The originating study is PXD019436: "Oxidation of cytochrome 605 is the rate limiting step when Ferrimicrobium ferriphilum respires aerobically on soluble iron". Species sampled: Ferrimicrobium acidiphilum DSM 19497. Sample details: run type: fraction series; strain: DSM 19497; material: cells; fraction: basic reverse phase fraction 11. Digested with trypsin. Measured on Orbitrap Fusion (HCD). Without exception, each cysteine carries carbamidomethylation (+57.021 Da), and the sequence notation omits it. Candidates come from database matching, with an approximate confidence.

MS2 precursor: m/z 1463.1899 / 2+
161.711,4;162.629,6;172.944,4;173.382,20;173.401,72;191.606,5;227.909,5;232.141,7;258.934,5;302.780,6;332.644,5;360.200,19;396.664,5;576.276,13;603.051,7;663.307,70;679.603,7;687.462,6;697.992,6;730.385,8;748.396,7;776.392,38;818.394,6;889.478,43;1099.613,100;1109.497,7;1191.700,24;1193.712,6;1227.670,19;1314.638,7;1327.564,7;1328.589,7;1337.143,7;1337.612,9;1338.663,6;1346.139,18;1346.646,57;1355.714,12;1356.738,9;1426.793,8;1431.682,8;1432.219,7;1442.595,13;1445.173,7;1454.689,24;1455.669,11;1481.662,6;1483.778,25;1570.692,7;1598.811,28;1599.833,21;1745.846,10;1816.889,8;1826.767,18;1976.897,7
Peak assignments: y10 at 1099.613; y6 at 663.307; y25(2+) iso1 at 1346.646; y8 at 889.478; y7 at 776.392; y15 at 1598.811; y14 at 1483.778; prec-NH3(2+) at 1454.689; y3 at 360.200; y11 at 1227.670; y25(2+) at 1346.139; b17 at 1826.767; b13 at 1442.595; y5 at 576.276; y12 at 1355.714; y16 at 1745.846; y25-NH3(2+) at 1337.612; y17 at 1816.889; b7-H2O at 730.385; y18 at 1976.897; y25-H2O(2+) at 1337.143; b7 at 748.396; y2 at 232.141; b10 at 1109.497; b12 at 1327.564
Proposed sequence: FSPTTTLSNCAM(ox)N(deam)GAQQPILLSTDQGR, probability 0.99
Chemical formula: C121H197N35O45S2
Calculated monoisotopic mass: 2924.3644 Da
Matched intensity: 66%
Bonds covered: 16 of 26
Protein match: Uncharacterized protein (FEAC_24340, A0A0D8FRA0)
Residues: 506-532
Protein's organism: Ferrimicrobium acidiphilum
Precursor neutral mass: 2924.365 Da